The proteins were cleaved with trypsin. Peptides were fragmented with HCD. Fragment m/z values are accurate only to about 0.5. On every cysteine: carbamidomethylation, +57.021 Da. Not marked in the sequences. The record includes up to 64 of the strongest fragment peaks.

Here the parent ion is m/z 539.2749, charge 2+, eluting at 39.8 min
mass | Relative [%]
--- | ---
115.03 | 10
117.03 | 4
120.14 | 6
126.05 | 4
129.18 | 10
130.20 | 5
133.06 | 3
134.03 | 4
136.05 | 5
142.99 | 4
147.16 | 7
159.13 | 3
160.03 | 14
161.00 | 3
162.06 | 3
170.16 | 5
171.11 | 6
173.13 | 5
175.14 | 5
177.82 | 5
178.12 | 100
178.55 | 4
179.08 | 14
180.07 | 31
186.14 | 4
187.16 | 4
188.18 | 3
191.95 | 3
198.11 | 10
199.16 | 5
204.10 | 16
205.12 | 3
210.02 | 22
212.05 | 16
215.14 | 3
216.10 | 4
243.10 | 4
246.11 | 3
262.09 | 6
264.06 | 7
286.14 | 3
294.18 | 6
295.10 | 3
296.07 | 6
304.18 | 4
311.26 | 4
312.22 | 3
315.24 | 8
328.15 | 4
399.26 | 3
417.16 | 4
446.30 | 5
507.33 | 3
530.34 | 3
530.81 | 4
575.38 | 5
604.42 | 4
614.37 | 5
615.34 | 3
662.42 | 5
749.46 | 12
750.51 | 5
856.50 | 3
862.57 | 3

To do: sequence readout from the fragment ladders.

Precursor neutral mass is 1076.535 Da (m/z 539.2749, charge state 2+).

y series, C-terminal residue first, counted from water plus a proton (19.018):
y1 147.16: +128.14 = K/Q
y2 204.10: +56.94 = G
y4 446.30: +242.20 = perhaps E + L/I, or K/Q + N (order unknown)
y5 575.38: +129.08 = E
y6 662.42: +87.04 = S
y7 749.46: +87.04 = S
y8 862.57: +113.11 = L/I
From: last y ion; to: whole peptide (MH+); difference: 214.97 = perhaps K/Q + S, or N + T (order unknown)

Sequence with mass gaps: (214.97 Da)LSSE(242.20 Da)G(K/Q). L is written for L/I.

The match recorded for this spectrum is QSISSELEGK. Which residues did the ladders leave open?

QS accounts for the 214.97 gap (calc. 215.091).
LE accounts for the 242.20 gap (calc. 242.127).
The peptide's calculated mass is 1076.535 Da.

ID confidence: firm
Assignments:
* 129.18 = y1-H2O
* 147.16 = y1
* 186.14 = y2-H2O
* 198.11 = b2-H2O
* 204.10 = y2
* 216.10 = b2
* 311.26 = b3-H2O
* 315.24 = y3-H2O
* 399.26 = b4-NH3
* 446.30 = y4
* 575.38 = y5
* 614.37 = b6-H2O
* 662.42 = y6
* 749.46 = y7
* 750.51 = y7 M+1
* 856.50 = b8-H2O
* 862.57 = y8